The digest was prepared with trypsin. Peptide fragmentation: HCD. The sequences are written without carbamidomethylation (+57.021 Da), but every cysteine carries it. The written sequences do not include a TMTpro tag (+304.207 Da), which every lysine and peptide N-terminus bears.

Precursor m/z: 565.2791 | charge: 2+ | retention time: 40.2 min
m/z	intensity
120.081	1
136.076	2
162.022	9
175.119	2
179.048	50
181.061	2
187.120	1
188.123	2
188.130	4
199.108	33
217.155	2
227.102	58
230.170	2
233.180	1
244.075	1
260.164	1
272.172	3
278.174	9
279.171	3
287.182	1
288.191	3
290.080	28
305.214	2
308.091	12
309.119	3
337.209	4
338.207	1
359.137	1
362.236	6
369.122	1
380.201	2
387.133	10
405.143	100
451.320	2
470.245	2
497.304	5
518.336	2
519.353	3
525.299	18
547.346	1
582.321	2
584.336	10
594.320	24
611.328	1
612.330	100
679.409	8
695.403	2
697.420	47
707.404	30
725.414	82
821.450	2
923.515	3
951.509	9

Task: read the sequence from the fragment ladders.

The precursor sits at m/z 565.2791 with charge 2+, so the neutral mass is 1128.544 Da.

y ions: C-terminus first, starting mass water plus a proton (19.018):
y1 179.048: +160.030 = C(+57.02)
y2 308.091: +129.043 = E
y3 405.143: +97.052 = P
Last y ion to MH+: 724.41 = a gap, not read here

b series, read from the N-terminus, starting from a proton (1.007):
b1 362.236: +361.229 = G with the terminal +304.21
b2 525.299: +163.063 = Y
b3 612.330: +87.031 = S
b4 725.414: +113.084 = L/I
b6 951.509: +226.095 = a gap consistent with E + P
Final b -> MH+ less water: 160.03 = C(+57.02)

It matches GYSIPEC, which is 1128.545 Da by calculation. The steps do not tell L from I, so the letters chosen there are not shown by the ladders.

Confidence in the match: 99%
Assigned peaks: 179.048 [y1 +C], 308.091 [y2 +E], 405.143 [y3 +P], 362.236 [b1 +G], 525.299 [b2 +Y], 612.330 [b3 +S], 725.414 [b4 +I], 951.509 [b6 +PE], 290.080 [y2-H2O], 387.133 [y3-H2O], 594.320 [b3-H2O], 707.404 [b4-H2O], 497.304 [a2], 584.336 [a3], 697.420 [a4], 923.515 [a6], 199.108 [int. PE-CO], 227.102 [int. PE], 136.076 [imm(Y)], 305.214 [intact tag]